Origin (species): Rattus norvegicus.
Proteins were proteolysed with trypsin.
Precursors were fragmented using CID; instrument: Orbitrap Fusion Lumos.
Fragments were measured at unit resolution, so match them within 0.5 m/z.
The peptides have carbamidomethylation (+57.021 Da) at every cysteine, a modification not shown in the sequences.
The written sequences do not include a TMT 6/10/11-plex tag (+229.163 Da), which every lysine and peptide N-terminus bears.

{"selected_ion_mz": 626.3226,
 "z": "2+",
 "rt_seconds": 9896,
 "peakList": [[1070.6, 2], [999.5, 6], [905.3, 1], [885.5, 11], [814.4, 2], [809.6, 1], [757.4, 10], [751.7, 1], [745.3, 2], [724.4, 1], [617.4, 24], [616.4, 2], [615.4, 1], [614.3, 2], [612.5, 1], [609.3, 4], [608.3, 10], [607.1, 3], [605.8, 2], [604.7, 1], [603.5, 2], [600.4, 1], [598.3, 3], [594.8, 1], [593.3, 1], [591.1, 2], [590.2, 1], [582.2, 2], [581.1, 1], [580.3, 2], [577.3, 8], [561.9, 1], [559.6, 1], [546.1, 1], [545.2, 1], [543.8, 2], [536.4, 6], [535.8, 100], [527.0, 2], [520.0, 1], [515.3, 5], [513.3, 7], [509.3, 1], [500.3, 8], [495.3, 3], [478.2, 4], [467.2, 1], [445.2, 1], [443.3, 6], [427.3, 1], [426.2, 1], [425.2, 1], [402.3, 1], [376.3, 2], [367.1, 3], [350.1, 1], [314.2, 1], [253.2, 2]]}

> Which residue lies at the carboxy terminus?
Tyrosine, i.e. Y.

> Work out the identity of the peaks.
y3 +NAY (367.1); y5 +GA (495.3); b3 +GDL (515.3); b5 +LE (757.4); b7 +GA (885.5); b8 +N (999.5); b9 +A (1070.6); y5-17 (478.2); y6-17 (607.1); precursor-18^2+ (617.4)

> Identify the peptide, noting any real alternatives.
1) GDLLEGANAY 0.99

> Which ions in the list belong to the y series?
y3 and y5.

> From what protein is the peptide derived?
ubiquitinyl hydrolase 1 (Usp9x, A0A0G2K2C7), residues 1765 to 1774; the same sequence is also encoded elsewhere (other genes: 1).

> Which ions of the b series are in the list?
b3, b5, b7, b8 and b9.

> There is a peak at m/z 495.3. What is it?
Peak m/z 495.3 -> y5: the last 5 residues (GANAY), charge 1+.